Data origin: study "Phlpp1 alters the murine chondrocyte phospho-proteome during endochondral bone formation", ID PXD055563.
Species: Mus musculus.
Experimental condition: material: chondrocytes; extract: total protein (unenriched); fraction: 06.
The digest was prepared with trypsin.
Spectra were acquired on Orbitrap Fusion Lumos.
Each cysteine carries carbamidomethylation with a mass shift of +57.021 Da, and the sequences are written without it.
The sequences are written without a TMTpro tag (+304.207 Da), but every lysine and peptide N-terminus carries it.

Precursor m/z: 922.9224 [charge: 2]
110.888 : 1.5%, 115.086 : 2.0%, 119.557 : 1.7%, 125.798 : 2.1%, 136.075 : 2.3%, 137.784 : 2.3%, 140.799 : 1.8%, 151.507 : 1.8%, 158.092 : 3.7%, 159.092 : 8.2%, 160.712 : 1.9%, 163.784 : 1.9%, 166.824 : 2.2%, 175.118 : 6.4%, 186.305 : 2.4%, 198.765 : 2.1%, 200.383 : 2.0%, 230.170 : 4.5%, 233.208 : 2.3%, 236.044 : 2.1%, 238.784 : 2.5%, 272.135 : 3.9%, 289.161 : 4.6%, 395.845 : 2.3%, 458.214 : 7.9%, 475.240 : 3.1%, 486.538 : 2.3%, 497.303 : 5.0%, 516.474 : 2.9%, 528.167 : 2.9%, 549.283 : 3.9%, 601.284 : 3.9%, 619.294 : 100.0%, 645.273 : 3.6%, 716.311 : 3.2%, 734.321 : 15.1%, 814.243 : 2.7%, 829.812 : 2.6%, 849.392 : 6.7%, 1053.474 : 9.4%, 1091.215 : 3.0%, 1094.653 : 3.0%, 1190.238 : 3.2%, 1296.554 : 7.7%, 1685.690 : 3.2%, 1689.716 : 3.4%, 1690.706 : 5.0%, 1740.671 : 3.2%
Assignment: EDNEGVYN(+0.98)GSWGGR
Match probability: 99%
Chemical formula: C72[13C]7H114N20[15N]2O29
Theoretical neutral mass: 1843.8298 Da
Precursor error: +0.3 ppm
Bonds covered: 8 of 13
From protein: Alpha-aminoadipic semialdehyde dehydrogenase (Aldh7a1, Q9DBF1)
Position in protein: 49-62
Taxon: Mus musculus
Neutral mass: 1843.830 Da
Residues whose order the peaks leave open: E1-D2, N3-E4, V6-Y7, G9-S10
Fragment annotation: 175.118 y1+, 289.161 y3+, 475.240 y4+, 619.294 y6+, 734.321 y7+, 1053.474 y10+, 1296.554 y12+, 549.283 b2+, 849.392 b5+, 158.092 y1-NH3+, 272.135 y3-NH3+, 458.214 y4-NH3+, 601.284 y6-H2O+, 716.311 y7-H2O+, 136.075 immonium Y, 159.092 immonium W